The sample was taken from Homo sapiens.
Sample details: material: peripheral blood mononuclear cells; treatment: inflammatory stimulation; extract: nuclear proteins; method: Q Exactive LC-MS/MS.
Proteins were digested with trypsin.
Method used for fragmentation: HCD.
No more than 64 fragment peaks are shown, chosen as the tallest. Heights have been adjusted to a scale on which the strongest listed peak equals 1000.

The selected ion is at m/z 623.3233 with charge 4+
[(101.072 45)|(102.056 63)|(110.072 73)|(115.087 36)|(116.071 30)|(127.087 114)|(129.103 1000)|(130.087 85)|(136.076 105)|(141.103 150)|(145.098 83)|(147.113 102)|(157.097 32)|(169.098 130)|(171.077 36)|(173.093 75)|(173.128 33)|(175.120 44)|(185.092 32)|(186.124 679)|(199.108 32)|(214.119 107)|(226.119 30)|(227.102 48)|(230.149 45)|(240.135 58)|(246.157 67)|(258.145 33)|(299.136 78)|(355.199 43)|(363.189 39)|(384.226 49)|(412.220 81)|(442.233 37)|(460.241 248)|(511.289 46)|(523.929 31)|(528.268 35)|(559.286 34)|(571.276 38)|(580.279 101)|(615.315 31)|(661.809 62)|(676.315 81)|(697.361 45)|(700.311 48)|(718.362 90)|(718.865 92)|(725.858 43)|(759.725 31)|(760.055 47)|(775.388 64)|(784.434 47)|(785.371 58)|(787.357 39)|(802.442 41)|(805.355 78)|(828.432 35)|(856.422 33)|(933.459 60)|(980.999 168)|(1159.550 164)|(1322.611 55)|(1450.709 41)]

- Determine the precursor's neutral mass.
  2489.264 Da; that is (m/z − 1.00728) times 4.

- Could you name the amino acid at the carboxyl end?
  Lysine, K.

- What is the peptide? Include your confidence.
  NVSTKPSNIVKYPEKESEPSEK
Conf.: near certain, 99%

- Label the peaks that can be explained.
  Imm-E 102.056, y1-18 129.103, y1-17 130.087, Imm-Y 136.076, y1 147.113, int PS-28 157.097, y3-18^2 173.093, int PS 185.092, a2 186.124, int PE-28 199.108, b2 214.119, int PE 227.102, int TK 230.149, y2-18 258.145, int PSN 299.136, int PEK 355.199, y3 363.189, int PSNI 412.220, y4-18 442.233, y4 460.241, int PSNIV 511.289, y5-18 571.276, y10^2 580.279, y11^2 661.809, y6 676.315, int PEKESE 700.311, y12^2 725.858, y20^3 759.725, y20^3 13C 760.055, y13^2 775.388, y7 805.355, y8 933.459, y17^2 980.999, y10 1159.550, y11 1322.611, y12 1450.709

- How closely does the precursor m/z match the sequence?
  Calc. m/z 623.3235, error -0.3 ppm.